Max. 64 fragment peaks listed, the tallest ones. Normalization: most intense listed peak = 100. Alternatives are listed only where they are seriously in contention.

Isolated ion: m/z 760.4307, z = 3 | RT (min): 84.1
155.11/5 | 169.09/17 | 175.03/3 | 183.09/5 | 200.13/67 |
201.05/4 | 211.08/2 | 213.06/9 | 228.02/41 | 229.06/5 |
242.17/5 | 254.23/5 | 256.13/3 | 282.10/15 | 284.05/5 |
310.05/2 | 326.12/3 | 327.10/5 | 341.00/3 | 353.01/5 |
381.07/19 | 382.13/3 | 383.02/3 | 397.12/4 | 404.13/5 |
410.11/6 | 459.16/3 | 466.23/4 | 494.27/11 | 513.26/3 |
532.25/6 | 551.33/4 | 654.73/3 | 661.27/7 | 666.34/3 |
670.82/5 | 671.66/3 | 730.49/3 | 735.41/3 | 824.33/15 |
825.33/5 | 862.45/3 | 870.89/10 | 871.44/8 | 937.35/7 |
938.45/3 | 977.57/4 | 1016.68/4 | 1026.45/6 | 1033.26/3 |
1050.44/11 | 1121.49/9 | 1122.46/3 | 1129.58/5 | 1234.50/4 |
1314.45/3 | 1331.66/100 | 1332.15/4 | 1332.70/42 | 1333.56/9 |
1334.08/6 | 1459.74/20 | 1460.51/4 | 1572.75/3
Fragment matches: 175.03 y1 +R; 404.13 y4 +AAS; 532.25 y5 +Q; 661.27 y6 +E; 824.33 y7 +Y; 937.35 y8 +L; 1050.44 y9 +L; 1121.49 y10 +A; 1234.50 y11 +L; 1331.66 y12 +P; 666.34 y12 2+; 1459.74 y13 +K; 730.49 y13 2+; 1572.75 y14 +L; 870.89 y16 2+ +PA; 1026.45 y19 2+ +VPD; 228.02 b2 +[+57.0215]-AV; 327.10 b3 +V; 213.06 b4 2+ +P; 200.13 a2; 825.33 y7 M+1; 1122.46 y10 M+1
Hits:
* [+57.0215]-AVVPDPALKPLALLYEQAASR (0.70)
* another sequence or form (0.30)
Observed mass: 2278.270 Da

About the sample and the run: The peptides result from digestion with trypsin. Ion dissociation was performed by HCD. Fragment m/z values are accurate only to about 0.5.